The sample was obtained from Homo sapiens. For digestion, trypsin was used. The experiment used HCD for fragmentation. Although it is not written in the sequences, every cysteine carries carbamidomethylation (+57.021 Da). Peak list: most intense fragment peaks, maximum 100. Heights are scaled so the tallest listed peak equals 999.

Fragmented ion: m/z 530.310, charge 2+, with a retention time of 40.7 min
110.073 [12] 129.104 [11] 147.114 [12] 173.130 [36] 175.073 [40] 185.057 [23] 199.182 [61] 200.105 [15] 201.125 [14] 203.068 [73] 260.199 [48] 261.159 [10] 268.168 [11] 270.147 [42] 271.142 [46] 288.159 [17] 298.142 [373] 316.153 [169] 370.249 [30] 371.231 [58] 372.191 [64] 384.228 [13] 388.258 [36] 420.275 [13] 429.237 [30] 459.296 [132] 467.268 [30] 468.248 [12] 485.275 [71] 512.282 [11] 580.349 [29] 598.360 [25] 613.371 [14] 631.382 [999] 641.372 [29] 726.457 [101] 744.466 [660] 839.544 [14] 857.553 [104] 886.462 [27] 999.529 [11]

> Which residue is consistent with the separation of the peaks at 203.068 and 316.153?
The gap equals 113.085 and corresponds to leucine or isoleucine (L/I), which has a residue mass of 113.084.

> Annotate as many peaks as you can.
ion	m/z
y1-18	129.104
y1	147.114
internal SL-28	173.130
a2	175.073
b2-18	185.057
internal AQ	200.105
internal SL	201.125
b2	203.068
y2	260.199
internal AAQ	271.142
a3	288.159
b3-18	298.142
b3	316.153
y3-18	370.249
y3-17	371.231
internal TAAQ	372.191
internal AAQL	384.228
y3	388.258
y8-18^2	420.275
b4	429.237
y4	459.296
y6-18	613.371
y6	631.382
y7-18	726.457
y7	744.466
y8-18	839.544
y8	857.553

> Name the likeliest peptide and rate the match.
1. DSLLTAAQLK [high]

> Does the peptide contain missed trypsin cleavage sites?
None present.

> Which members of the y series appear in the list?
y1, y2, y3, y4, y6, y7 and y8.

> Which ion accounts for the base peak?
The peak at m/z 631.382 comes from y6, that is, the last 6 residues (TAAQLK), charge 1+.